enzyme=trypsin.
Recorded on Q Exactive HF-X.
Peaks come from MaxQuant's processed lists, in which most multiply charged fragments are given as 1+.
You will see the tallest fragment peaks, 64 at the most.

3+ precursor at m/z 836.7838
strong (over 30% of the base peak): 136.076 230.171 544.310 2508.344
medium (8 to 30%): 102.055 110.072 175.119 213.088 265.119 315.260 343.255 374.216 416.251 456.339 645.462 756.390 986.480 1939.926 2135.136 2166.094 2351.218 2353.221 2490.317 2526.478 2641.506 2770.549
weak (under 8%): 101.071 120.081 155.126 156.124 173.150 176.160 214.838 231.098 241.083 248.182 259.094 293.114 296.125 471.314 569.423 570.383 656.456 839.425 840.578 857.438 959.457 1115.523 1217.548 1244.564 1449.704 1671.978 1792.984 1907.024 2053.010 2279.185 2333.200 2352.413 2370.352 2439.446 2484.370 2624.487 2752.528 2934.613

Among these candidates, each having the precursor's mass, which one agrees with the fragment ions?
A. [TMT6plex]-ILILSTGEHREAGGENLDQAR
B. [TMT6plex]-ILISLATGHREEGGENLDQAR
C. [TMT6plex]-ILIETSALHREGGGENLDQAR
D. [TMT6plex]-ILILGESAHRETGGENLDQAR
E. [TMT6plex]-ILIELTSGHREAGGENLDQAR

B, sequence [TMT6plex]-ILISLATGHREEGGENLDQAR. In terms of matched b and y ions, the counts are 12 for A, 15 for B, 12 for C, 12 for D and 12 for E.

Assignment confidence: very strong
Fragment matches:
175.119: y1
374.216: y3
959.457: y9
1217.548: y11
1939.926: y18
2053.010: y19
2166.094: y20
343.255: b1
456.339: b2
569.423: b3
656.456: b4
840.578: b6
1792.984: b15
1907.024: b16
2135.136: b18
315.260: a1
2508.344: precursor
101.071: immonium Q
102.055: immonium E
110.072: immonium H
230.171: tag ion